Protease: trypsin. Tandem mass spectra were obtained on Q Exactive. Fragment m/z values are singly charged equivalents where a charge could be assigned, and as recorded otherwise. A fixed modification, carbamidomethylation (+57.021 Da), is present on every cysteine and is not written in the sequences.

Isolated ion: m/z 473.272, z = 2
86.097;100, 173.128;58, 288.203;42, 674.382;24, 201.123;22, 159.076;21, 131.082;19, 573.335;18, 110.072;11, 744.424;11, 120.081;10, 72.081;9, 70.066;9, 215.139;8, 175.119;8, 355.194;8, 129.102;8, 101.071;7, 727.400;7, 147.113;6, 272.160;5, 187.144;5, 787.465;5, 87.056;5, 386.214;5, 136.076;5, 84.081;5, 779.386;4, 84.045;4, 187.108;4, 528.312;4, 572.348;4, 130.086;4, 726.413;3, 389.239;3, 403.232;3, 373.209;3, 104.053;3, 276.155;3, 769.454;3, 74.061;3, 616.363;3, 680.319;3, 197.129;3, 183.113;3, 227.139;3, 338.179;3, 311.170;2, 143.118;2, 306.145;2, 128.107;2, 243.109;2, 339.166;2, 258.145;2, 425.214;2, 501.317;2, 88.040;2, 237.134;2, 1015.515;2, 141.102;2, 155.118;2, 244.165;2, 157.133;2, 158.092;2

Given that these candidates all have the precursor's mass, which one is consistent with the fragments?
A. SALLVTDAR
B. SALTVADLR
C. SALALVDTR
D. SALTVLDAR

Pick B, SALTVADLR.

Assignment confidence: very strong
Annotation: 86.10 immonium L/I, 173.13 int. TV-CO, 288.20 y2, 674.38 y6, 201.12 int. TV, 159.08 b2, 131.08 a2, 573.34 y5, 72.08 immonium V, 215.14 int. LT, 175.12 y1, 355.19 b4-H2O, 272.16 b3, 187.14 int. LT-CO, 787.47 y7, 403.23 y3, 373.21 b4, 769.45 y7-H2O, 74.06 immonium T, 197.13 int. LT-H2O, 183.11 int. TV-H2O, 88.04 immonium D, 244.17 a3, 158.09 y1-NH3